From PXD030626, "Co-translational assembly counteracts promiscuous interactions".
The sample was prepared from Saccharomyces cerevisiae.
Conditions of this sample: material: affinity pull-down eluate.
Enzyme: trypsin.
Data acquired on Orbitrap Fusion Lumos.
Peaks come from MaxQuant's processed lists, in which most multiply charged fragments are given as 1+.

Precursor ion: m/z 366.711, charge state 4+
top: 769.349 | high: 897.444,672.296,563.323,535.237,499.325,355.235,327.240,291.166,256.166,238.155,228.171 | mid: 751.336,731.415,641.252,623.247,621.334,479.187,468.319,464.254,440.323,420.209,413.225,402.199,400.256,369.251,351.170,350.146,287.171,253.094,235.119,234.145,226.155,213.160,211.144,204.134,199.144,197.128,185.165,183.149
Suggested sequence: [Formyl]-KVVIVKPHDEGSK
P(correct): 70%
Close rivals: K[Formyl]VVIVKPHDEGSK (10%)
Same sequence; the site is what is uncertain.
Precursor neutral mass: 1462.815 Da
Interpreted peaks (first sequence): {"y7": 769.35, "y6": 672.30, "b3": 355.24, "a3": 327.24, "b2": 256.17, "b2-H2O": 238.16, "y8": 897.44, "y5": 535.24, "y3": 291.17, "a2": 228.17, "int. VI-CO": 185.17, "int. PH": 235.12, "a4": 440.32, "y4": 420.21, "int. PHD": 350.15, "b4": 468.32, "y7-H2O": 751.34, "int. VI": 213.16, "y2": 234.15, "y4-H2O": 402.20, "int. VV": 199.14, "int. PHDE": 479.19, "int. KP": 226.16, "int. HD": 253.09, "int. PHDEGS": 623.25}